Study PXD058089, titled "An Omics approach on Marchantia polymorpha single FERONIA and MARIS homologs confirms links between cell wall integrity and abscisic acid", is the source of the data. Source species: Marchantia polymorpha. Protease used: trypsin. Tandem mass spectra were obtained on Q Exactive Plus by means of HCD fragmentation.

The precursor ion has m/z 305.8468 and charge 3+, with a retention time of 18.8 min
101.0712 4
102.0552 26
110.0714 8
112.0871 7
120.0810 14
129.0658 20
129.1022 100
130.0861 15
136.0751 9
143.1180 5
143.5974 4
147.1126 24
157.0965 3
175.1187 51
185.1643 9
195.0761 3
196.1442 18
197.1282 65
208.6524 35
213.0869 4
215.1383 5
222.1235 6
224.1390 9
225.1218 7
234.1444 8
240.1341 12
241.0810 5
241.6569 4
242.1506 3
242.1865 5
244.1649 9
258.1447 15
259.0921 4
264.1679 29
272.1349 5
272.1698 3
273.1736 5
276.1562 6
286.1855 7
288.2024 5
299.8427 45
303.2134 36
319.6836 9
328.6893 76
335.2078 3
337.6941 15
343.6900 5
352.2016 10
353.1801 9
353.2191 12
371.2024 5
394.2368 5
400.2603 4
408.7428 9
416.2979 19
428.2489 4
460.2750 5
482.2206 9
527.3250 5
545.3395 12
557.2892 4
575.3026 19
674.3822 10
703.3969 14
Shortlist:
- QIEELKR: probable
Monoisotopic mass: 914.5185 Da
Precursor error: +0.0 ppm
Matched intensity: 48%
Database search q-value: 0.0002
Observed mass: 914.519 Da
Order not fixed by the main ion series: none
Peak annotations:
101.0712,a1
102.0552,imm E
112.0871,imm R-NH3
143.5974,y2-NH3++
175.1187,y1
208.6524,y3++
224.1390,b2-H2O
225.1218,b2-NH3
241.0810,int EE-H2O
242.1506,b2
242.1865,int LK
259.0921,int EE
264.1679,y4-H2O++
273.1736,y4++
286.1855,y2-NH3
299.8427,precursor-H2O+++
303.2134,y2
328.6893,y5-H2O++
337.6941,y5++
353.1801,b3-H2O
394.2368,y6++
416.2979,y3
482.2206,b4-H2O
527.3250,y4-H2O
545.3395,y4
674.3822,y5